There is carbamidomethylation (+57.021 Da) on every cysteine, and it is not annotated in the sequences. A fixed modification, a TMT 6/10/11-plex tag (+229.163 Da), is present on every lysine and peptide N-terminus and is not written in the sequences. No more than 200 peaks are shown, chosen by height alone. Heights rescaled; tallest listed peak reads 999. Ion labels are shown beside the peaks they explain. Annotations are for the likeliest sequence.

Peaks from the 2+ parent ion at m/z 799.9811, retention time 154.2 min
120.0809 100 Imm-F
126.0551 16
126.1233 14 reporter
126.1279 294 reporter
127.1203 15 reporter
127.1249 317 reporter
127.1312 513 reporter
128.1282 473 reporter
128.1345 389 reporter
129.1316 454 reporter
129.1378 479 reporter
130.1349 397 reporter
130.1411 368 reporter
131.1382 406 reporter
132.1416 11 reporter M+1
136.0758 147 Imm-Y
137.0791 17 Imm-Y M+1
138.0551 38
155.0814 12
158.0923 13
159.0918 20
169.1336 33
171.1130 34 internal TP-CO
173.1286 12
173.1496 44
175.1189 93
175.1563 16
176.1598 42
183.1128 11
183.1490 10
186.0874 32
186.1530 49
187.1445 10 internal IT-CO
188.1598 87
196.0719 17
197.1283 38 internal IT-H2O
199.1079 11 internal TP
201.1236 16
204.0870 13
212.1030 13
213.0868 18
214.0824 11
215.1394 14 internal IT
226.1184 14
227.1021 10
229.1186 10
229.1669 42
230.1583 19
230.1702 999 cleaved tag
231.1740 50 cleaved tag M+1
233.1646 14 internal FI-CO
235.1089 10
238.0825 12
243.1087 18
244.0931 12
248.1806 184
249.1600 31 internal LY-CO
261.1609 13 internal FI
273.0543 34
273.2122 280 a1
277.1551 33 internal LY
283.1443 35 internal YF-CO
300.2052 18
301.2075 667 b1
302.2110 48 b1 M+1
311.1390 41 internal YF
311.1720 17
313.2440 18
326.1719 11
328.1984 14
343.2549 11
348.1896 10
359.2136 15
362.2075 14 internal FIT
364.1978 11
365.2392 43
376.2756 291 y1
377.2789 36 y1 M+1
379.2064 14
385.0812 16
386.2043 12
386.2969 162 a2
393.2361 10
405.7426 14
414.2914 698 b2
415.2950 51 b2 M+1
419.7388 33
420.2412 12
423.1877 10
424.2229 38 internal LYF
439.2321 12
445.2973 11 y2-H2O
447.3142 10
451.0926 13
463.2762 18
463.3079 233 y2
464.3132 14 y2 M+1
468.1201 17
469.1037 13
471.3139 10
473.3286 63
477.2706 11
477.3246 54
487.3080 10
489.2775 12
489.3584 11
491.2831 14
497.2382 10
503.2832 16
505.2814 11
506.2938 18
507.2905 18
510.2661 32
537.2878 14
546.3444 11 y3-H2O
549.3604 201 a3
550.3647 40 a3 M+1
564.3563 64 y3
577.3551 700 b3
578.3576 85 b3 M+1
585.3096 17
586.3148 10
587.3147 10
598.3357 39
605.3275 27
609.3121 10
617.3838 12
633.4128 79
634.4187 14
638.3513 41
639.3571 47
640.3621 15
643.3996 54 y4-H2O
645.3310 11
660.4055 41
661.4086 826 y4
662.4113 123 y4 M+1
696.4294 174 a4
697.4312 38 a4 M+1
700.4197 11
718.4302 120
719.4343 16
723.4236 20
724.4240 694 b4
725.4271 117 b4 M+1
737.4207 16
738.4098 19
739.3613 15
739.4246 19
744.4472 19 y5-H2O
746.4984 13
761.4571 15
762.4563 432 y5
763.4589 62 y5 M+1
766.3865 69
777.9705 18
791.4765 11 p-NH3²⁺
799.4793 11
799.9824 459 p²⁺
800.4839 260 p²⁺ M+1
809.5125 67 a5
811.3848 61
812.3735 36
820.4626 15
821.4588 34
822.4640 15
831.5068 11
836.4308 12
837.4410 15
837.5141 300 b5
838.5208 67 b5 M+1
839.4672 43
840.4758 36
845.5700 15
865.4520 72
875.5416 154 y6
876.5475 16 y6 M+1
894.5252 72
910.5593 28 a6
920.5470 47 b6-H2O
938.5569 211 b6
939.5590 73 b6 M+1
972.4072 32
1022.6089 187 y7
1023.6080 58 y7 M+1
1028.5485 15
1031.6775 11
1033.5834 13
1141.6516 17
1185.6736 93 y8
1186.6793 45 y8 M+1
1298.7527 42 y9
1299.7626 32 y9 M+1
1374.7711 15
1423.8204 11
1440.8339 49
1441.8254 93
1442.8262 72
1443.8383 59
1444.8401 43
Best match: ALYFITPTSK
Confidence: very high
Not ruled out: none found
Mass error: -0.5 ppm | Backbone bonds with an ion: 9 of 9 | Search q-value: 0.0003 | Source protein: Syntaxin-binding protein 3 (STXBP3, O00186) | Protein positions: 77-86 | Precursor neutral mass: 1597.948 Da | Order taken from the database: none

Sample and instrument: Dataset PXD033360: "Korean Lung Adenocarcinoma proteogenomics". The sample is from Homo sapiens. The sample: material: lung tissue; clinical group: never-smoker lung adenocarcinoma without EGFR or ALK alteration; extract: tryptic peptides, high-pH reversed-phase fraction, global proteome; fraction: 6. Proteolytic enzyme: trypsin. These are HCD spectra acquired on Q Exactive.